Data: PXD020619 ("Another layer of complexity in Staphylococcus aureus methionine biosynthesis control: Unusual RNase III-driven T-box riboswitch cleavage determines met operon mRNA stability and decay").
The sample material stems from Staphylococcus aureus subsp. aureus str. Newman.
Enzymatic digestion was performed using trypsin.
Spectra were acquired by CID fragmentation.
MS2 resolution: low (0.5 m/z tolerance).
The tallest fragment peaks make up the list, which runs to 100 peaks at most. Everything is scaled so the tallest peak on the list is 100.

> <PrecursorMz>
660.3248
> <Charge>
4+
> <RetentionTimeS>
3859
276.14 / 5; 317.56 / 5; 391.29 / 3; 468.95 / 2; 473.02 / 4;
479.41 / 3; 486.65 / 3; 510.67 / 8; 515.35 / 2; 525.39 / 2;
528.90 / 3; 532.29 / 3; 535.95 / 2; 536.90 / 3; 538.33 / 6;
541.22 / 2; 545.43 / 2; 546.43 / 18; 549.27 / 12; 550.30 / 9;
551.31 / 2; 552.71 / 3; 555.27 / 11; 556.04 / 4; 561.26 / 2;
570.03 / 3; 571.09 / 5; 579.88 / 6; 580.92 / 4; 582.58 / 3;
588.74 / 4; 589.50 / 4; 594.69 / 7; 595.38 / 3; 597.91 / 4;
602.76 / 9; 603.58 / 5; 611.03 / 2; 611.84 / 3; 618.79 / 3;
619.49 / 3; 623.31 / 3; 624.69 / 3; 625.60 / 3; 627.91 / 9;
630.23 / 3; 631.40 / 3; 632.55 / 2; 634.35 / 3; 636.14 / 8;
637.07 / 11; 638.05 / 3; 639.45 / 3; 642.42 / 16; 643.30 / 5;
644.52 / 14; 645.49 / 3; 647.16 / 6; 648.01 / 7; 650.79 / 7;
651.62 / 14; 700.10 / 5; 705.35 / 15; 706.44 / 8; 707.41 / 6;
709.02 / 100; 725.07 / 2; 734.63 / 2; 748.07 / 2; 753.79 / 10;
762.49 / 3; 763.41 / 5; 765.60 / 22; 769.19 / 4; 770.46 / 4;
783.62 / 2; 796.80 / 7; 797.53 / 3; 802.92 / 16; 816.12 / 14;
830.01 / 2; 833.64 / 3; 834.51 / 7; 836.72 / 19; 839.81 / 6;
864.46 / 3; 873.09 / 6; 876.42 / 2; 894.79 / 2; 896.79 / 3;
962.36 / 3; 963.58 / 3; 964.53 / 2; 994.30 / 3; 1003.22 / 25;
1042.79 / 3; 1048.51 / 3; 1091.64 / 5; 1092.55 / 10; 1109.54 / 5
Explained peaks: 644.52 [y11(2+)] | 709.02 [y12(2+)] | 816.12 [y14(2+)] | 802.92 [y20(3+)] | 1003.22 [b17(2+)] | 1092.55 [b9-NH3] | 765.60 [b6 or y13(2+)] | 836.72 [y7 or y21(3+)]
Sequences that fit:
#1 MTFKQEENTIEVVRPSDSKEDR, probability 0.99
Calculated monoisotopic mass: 2637.2704 Da | Error: -0.1 ppm | Matched intensity: 33% | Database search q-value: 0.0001 | Protein: Large ribosomal subunit protein uL6 (rplF, A6QJ77) | Residues: 41-62 | Precursor neutral mass: 2637.270 Da